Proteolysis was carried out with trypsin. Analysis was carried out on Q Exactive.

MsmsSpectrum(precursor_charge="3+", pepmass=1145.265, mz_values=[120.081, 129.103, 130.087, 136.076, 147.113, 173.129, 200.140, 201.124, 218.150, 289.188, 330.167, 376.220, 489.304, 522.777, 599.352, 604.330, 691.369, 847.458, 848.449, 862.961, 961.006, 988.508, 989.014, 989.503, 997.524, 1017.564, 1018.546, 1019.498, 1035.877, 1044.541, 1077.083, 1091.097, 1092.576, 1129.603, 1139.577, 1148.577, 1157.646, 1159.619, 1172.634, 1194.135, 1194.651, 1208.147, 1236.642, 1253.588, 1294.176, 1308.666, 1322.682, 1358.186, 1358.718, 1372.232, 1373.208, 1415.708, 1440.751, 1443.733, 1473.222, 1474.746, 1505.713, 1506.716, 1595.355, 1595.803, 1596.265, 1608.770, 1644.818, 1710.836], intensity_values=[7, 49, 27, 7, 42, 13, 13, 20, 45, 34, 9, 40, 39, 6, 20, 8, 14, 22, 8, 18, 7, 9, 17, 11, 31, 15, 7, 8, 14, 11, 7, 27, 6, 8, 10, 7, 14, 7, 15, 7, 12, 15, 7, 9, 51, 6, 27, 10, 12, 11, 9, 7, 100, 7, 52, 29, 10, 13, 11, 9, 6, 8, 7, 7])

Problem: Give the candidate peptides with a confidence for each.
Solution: SLEIRPYANLPADQRPVLFYAGDGVSDLSAAK
Confidence: high
Alternatives: none found

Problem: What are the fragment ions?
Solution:
Imm-F	120.081
y1-H2O	129.103
y1-NH3	130.087
Imm-Y	136.076
y1	147.113
a2	173.129
y2-H2O	200.140
b2	201.124
y2	218.150
y3	289.188
b3	330.167
y4	376.220
y5	489.304
b9 2+	522.777
b5	599.352
y6	604.330
y7	691.369
y9	847.458
b15 2+	862.961
y19-H2O 2+	988.508
y19-NH3 2+	989.014
y19 2+	997.524
b18 2+	1017.564
y11	1019.498
b9	1044.541
b19 2+	1091.097
prec-NH3 3+	1139.577
b10	1157.646
b20 2+	1172.634
b21 2+	1208.147
b22 2+	1236.642
y13	1253.588
b23 2+	1294.176
b24 2+	1322.682
b25 2+	1372.232
b13	1440.751
y16-NH3	1595.803

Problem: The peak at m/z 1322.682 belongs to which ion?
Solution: You are looking at b24 2+ at m/z 1322.682, which corresponds to the first 24 residues (SLEIRPYANLPADQRPVLFYAGDG), charge 2+.

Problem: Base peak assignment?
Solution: The signal at m/z 1440.751 corresponds to b13, namely the first 13 residues (SLEIRPYANLPAD), charge 1+.

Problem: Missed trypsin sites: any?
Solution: It has none.